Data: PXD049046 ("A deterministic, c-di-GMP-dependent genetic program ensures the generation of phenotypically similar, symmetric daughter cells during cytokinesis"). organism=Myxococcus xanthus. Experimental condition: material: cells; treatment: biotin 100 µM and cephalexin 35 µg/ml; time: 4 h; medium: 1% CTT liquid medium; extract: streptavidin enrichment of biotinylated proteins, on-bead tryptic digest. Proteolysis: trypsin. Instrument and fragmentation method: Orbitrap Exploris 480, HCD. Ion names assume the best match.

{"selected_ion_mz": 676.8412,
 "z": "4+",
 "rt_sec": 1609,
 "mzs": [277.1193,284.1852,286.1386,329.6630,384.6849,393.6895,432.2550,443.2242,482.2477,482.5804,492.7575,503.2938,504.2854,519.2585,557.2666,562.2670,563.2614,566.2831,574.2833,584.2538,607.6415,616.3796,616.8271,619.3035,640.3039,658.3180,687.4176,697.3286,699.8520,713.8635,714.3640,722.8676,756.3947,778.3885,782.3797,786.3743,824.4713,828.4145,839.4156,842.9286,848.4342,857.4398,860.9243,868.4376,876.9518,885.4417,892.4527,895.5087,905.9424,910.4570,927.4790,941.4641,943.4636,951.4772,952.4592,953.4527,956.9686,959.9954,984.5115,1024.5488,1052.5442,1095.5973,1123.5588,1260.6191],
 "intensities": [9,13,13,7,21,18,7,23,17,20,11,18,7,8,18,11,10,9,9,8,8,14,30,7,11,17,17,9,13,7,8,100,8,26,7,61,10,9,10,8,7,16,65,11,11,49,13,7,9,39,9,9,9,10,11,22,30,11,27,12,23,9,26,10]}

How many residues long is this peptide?
The peptide has 25 residues.

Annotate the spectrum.
* 277.12 = int(FE)
* 286.14 = int(DGL)
* 329.66 = b6++
* 384.68 = b7-H2O++
* 393.69 = b7++
* 432.26 = y4
* 443.22 = b8++
* 482.25 = y14+++
* 482.58 = y14+++ iso1
* 492.76 = b9++
* 503.29 = y5
* 557.27 = b5
* 574.28 = y16+++
* 616.38 = y6
* 616.83 = y12++
* 640.30 = b6-H2O
* 658.32 = b6
* 687.42 = y7
* 713.86 = y14-H2O++
* 714.36 = y14-H2O++ iso1
* 722.87 = y14++
* 778.39 = y15-H2O++
* 786.37 = b7
* 824.47 = y8
* 860.92 = y16++
* 885.44 = b8
* 895.51 = y9
* 910.46 = y17++
* 951.48 = y18-NH3++
* 960.00 = y18++
* 984.51 = b9
* 1024.55 = y10
* 1095.60 = y11
* 1260.62 = b11

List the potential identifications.
DRDGLTQVVFEPDHAEAHALAGSLR, secure, 99%

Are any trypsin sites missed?
n = 1; after R2.

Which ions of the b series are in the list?
b5, b6, b7, b8, b9 and b11.

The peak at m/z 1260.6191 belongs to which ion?
The ion observed at m/z 1260.6191 is b11. It represents the first 11 residues (DRDGLTQVVFE), charge 1+.